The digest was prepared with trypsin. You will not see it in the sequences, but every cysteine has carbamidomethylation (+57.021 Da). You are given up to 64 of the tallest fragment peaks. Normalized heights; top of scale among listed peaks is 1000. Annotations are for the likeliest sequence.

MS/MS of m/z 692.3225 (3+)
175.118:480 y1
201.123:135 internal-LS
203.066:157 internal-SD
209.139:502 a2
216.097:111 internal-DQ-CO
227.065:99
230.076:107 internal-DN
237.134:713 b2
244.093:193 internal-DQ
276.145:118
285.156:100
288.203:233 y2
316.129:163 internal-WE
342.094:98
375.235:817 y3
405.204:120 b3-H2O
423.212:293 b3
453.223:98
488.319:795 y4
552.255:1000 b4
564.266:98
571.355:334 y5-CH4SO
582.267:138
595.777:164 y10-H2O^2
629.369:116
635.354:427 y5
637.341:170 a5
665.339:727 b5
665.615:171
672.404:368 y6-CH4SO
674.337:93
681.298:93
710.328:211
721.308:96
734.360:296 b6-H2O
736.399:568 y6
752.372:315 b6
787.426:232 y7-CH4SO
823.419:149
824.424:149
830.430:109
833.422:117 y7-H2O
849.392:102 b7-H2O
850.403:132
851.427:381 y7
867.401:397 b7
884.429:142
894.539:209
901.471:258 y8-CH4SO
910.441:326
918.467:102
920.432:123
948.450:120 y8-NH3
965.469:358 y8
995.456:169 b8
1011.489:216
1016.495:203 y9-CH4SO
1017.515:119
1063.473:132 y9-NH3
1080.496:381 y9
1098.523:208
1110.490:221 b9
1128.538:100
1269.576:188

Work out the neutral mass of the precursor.
The expression (m/z − 1.00728) × 3 evaluates to 2073.946 Da.

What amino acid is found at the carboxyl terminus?
R = arginine.

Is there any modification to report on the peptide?
Modified: yes (oxidation on M13).

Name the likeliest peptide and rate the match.
HVWELSDQDNDTM[+15.9949]LSLR
Estimated probability: 99%
Could also be: n/a

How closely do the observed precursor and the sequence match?
The error is +1.5 ppm, given a calculated m/z of 692.3215.

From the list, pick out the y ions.
y1, y2, y3, y4, y5, y6, y7, y8 and y9.